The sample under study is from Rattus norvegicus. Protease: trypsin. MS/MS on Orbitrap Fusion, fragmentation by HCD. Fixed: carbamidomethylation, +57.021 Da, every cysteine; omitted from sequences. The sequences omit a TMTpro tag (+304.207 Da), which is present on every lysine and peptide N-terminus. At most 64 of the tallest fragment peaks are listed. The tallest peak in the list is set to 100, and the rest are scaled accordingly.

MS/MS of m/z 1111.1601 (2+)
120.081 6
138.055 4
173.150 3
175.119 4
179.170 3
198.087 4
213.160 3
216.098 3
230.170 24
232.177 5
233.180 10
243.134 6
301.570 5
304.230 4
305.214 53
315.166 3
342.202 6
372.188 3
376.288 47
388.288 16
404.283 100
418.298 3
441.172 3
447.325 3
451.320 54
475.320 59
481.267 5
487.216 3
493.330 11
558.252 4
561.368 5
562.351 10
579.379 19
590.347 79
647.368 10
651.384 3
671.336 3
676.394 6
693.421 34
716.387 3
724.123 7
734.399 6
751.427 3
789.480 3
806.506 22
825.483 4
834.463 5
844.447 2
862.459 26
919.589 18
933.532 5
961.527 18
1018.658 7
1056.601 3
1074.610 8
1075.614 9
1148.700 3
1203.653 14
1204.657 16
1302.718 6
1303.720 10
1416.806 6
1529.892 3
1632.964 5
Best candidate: VADGSQVLEVLLNQK, 99%
Mods: only the fixed ones
Mass error: +3.7 ppm
Measured neutral mass: 2220.306 Da
Matched peaks: 404.283 -> b1, 590.347 -> b3, 475.320 -> b2, 451.320 -> y1, 305.214 -> intact tag, 376.288 -> a1, 693.421 -> y3, 862.459 -> b6, 806.506 -> y4, 579.379 -> y2, 919.589 -> y5, 961.527 -> b7, 1204.657 -> b9 isotope, 1203.653 -> b9, 562.351 -> a3, 647.368 -> b4, 1075.614 -> b8 isotope, 1074.610 -> b8, 1018.658 -> y6, 342.202 -> internal-VLE, 676.394 -> y3-NH3, 734.399 -> b5, 1302.718 -> b10, 243.134 -> internal-LE, 933.532 -> a7, 561.368 -> y2-H2O, 834.463 -> a6, 198.087 -> internal-SQ-H2O, 447.325 -> a2, 213.160 -> internal-VL, 789.480 -> y4-NH3, 372.188 -> internal-GSQV, 216.098 -> internal-SQ, 716.387 -> b5-H2O, 315.166 -> internal-SQV, 1056.601 -> b8-H2O, 844.447 -> b6-H2O